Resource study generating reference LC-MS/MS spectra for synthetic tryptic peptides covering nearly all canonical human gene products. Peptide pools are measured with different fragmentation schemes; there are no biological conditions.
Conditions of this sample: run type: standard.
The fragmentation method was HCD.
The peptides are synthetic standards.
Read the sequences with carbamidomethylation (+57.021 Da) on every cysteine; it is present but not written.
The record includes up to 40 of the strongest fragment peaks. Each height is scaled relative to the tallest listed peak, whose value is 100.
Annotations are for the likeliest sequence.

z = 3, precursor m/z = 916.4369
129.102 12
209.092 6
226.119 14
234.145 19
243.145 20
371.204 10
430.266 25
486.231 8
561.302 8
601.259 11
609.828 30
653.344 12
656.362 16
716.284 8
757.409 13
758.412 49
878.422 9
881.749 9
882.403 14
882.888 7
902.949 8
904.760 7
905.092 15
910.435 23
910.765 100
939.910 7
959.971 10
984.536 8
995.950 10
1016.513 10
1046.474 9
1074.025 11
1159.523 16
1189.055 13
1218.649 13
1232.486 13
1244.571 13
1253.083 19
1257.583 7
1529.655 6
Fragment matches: 129.102 y1-H2O, 226.119 b2-NH3, 234.145 y2, 243.145 b2, 371.204 b3, 430.266 y4, 486.231 b4, 561.302 y10++, 601.259 b5, 609.828 y11++, 653.344 y12++, 656.362 y6, 716.284 b6, 757.409 y7, 758.412 y14++, 878.422 y23+++, 902.949 y16++, 910.435 precursor-H2O+++, 910.765 precursor-NH3+++, 959.971 y17++, 984.536 y9, 995.950 b17++, 1016.513 y18++, 1046.474 b18++, 1074.025 y19++, 1159.523 b20++, 1189.055 y21++, 1218.649 y11, 1232.486 b10, 1244.571 y22-NH3++, 1253.083 y22++, 1257.583 b22++, 1529.655 b13
First choice: NKQDDDLNCEPLSPHNITPEPVSK
Match confidence: 99%
Formula: C115H183N33O43S | Theoretical neutral mass: 2746.2868 Da | Explained intensity: 90% | Measured neutral mass: 2746.289 Da